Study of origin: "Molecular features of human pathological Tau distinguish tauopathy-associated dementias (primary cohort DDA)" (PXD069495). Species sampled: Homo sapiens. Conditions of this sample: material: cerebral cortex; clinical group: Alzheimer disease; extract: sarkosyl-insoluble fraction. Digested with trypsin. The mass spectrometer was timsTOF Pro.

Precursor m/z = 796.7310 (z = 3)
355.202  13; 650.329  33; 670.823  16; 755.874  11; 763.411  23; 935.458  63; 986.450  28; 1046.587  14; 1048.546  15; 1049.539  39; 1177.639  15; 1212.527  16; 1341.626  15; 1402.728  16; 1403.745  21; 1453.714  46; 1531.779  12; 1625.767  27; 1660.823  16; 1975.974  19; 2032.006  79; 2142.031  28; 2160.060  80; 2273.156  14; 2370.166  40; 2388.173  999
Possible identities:
#1 DLQGGEKEEPEKLGDIC(pam)TSLR, probability 99%
Molecular formula: C99H166N28O38S
Monoisotopic mass: 2387.1639 Da
Mass error: +3.1 ppm
Explained intensity: 90%
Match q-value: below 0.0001
Source protein: Synaptotagmin-2 (SYT2, Q8N9I0)
Location: 259-279
Organism: Homo sapiens
Precursor neutral mass: 2387.171 Da
Identified fragments:
y5	650.329
y6 +I	763.411
y8 +GD	935.458
y9 +L	1048.546
y12 +PEK	1402.728
y13 +E	1531.779
y14 +E	1660.823
y18	2032.006
y19 +Q	2160.060
y20 +L	2273.156
b9	986.450
b11 +PE	1212.527
b12 2+ +K	670.823
b13 +L	1453.714
b14 2+ +G	755.874
b15 +D	1625.767
y19-H2O	2142.031
p	2388.173